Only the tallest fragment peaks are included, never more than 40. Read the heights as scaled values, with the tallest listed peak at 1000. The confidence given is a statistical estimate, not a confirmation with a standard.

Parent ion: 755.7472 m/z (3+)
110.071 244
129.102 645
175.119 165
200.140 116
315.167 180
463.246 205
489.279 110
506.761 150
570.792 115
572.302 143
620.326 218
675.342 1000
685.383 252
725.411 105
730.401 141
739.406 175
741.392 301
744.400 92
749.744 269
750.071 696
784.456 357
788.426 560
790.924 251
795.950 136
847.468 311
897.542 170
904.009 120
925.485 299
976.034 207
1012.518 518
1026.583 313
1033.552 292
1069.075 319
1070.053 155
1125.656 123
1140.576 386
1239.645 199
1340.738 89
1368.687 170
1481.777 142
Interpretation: KADGSILVLEVQSHIGENTVR
P(correct): 0.99
Next best: nothing close
Monoisotopic mass: 2264.2125 Da
Mass error: +3.2 ppm
Explained intensity: 90%
Bond coverage: 16 of 20
Protein's organism: Cellulophaga lytica
Order taken from the database: G4-S5, G16-E17, N18-V20
Ion assignments: 110.071 is imm(H) | 175.119 is y1 | 200.140 is b2 | 315.167 is b3 | 463.246 is y8++ | 489.279 is y4 | 506.761 is y9++ | 570.792 is y10++ | 572.302 is b6 | 620.326 is y11++ | 675.342 is y6 | 685.383 is b7 | 730.401 is b14-H2O++ | 739.406 is b14++ | 741.392 is y13++ | 749.744 is precursor-H2O+++ | 750.071 is precursor-NH3+++ | 784.456 is b8 | 788.426 is y7 | 790.924 is y14++ | 795.950 is b15++ | 847.468 is y15++ | 897.542 is b9 | 904.009 is y16++ | 925.485 is y8 | 976.034 is y18++ | 1012.518 is y9 | 1026.583 is b10 | 1033.552 is y19++ | 1069.075 is y20++ | 1125.656 is b11 | 1140.576 is y10 | 1239.645 is y11 | 1340.738 is b13 | 1368.687 is y12 | 1481.777 is y13

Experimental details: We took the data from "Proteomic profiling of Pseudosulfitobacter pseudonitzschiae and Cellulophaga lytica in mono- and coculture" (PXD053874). Species listed for the study: Cellulophaga lytica and Pseudosulfitobacter pseudonitzschiae. Sample conditions: material: cells from agar colonies; medium: RMAR agar (1.2% agar). Digestion was done with trypsin. Tandem mass spectra were obtained on Orbitrap Exploris 480 by means of HCD fragmentation.